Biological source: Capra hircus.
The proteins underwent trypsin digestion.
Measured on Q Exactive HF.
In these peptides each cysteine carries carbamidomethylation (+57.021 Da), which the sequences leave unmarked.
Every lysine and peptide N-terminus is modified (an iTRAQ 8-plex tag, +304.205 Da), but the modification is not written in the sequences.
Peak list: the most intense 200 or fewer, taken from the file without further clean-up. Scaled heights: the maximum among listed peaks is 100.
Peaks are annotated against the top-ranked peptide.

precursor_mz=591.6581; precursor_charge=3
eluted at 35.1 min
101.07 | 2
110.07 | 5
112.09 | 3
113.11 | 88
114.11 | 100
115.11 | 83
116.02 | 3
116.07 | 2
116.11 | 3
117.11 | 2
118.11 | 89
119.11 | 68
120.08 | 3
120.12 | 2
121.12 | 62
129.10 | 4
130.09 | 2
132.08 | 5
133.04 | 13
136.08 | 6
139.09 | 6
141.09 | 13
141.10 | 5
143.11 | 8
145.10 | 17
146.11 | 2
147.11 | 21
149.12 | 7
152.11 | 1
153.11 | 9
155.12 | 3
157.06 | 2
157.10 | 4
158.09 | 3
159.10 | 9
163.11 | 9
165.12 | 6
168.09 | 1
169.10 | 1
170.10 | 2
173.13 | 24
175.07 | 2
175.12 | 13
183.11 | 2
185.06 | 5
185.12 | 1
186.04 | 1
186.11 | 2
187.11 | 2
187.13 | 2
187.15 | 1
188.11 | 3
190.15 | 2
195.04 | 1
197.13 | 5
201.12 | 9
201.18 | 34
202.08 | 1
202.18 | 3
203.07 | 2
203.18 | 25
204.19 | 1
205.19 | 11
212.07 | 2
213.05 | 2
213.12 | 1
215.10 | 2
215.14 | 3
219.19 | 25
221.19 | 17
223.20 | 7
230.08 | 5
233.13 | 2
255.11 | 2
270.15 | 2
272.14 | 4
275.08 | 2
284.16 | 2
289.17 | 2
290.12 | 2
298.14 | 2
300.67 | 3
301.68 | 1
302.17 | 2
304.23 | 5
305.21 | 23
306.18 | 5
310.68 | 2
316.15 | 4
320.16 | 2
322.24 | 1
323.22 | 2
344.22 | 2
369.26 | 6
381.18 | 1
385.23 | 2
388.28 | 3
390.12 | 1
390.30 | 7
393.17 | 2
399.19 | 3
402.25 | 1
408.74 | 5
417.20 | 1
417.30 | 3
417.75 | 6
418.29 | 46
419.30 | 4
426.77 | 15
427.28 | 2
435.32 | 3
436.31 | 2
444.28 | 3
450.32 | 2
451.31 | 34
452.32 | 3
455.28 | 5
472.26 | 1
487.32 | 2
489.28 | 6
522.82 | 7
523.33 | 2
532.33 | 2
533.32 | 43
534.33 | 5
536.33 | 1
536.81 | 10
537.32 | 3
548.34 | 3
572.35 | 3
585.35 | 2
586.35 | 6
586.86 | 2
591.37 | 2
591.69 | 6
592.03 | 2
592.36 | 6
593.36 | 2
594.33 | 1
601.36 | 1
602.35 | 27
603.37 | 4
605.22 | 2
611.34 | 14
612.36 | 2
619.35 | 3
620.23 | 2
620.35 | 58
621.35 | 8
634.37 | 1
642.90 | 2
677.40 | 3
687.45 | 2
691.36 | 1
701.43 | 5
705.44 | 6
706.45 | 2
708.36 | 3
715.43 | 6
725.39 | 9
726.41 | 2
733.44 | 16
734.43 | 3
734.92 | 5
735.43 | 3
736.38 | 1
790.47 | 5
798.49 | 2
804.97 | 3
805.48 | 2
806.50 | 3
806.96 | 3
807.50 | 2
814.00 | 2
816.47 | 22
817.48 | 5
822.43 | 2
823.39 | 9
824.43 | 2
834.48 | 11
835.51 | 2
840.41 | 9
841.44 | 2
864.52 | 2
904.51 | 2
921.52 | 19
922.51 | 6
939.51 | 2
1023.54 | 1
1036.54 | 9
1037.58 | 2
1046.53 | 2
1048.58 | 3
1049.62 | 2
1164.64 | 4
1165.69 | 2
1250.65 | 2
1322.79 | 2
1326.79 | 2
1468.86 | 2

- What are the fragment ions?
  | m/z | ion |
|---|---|
| 451.31 | y1+ |
| 611.34 | y2+ |
| 306.18 | y2++ |
| 725.39 | y3+ |
| 840.41 | y4+ |
| 418.29 | b1+ |
| 533.32 | b2+ |
| 620.35 | b3+ |
| 733.44 | b4+ |
| 834.48 | b5+ |
| 1048.58 | b7+ |
| 708.36 | y3-NH3+ |
| 823.39 | y4-NH3+ |
| 602.35 | b3-H2O+ |
| 715.43 | b4-H2O+ |
| 816.47 | b5-H2O+ |
| 390.30 | a1+ |
| 705.44 | a4+ |
| 316.15 | int(N(deam)SI) |
| 133.04 | imm(C(cam)) |
| 305.21 | cleaved tag |
| 113.11 | tag reporter |
| 114.11 | tag reporter |
| 115.11 | tag reporter |
| 116.11 | tag reporter |
| 117.11 | tag reporter |
| 118.11 | tag reporter |
| 119.11 | tag reporter |
| 120.12 | tag reporter |
| 121.12 | tag reporter |
| 419.30 | b1+ 13C |
| 452.32 | y1+ 13C |
| 534.33 | b2+ 13C |
| 621.35 | b3+ 13C |
| 706.45 | a4+ 13C |
| 734.43 | b4+ 13C |
| 817.48 | b5-H2O+ 13C |

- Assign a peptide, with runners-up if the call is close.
  IN(deam)SITVDNCK - near certain, 99%

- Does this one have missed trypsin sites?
  No.

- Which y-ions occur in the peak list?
  y1, y2, y3 and y4.

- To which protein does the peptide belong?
  Adenylyl cyclase-associated protein (CAP1, A0A452FHV8), residues 364 to 373; the same sequence is also encoded elsewhere (other genes: 2).